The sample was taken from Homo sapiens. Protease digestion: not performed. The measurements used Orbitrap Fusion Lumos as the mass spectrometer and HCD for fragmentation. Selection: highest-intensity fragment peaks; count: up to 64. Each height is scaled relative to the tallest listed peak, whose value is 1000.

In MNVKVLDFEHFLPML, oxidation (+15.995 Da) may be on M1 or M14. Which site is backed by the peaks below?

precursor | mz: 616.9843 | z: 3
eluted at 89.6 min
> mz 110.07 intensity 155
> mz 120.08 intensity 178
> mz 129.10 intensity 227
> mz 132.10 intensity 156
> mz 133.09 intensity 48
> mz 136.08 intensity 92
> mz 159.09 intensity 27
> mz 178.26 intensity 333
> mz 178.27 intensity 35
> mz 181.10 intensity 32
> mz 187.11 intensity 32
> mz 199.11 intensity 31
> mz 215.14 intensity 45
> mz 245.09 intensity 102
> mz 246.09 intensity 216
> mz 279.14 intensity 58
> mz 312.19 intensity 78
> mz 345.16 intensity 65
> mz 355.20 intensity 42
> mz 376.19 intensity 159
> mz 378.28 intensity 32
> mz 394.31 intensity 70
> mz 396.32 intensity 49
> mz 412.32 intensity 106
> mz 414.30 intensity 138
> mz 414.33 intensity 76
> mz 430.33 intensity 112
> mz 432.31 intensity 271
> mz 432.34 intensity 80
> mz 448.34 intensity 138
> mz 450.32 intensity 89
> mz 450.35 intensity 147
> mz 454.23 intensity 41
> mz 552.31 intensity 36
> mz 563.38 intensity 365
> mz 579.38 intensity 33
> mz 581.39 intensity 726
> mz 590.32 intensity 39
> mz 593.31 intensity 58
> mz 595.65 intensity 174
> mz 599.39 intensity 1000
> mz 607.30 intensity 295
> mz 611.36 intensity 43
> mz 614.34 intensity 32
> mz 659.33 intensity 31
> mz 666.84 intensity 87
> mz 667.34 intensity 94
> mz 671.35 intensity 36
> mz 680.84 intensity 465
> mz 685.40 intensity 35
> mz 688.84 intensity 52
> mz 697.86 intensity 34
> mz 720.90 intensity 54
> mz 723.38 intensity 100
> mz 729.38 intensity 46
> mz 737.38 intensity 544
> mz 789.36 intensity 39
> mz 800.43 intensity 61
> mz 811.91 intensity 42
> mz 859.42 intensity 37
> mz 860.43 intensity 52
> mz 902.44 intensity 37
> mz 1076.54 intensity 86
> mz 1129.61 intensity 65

Site assignment: M14 (MNVKVLDFEHFLPM[Oxidation]L). For b2 at 246.09, b10^2 at 607.30 and b12^2 at 737.38, M14 gives a match and placement on M1 gives none.

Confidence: 0.99
Peaks accounted for:
H immonium: 110.07
F immonium: 120.08
y1: 132.10
y2-64: 215.14
b2: 246.09
y2: 279.14
y3-64: 312.19
b3: 345.16
y3: 376.19
precursor-64^3: 595.65
b10^2: 607.30
b11^2: 680.84
b6: 685.40
b12^2: 737.38
b7: 800.43
b14^2: 859.42
y7: 902.44
b9: 1076.54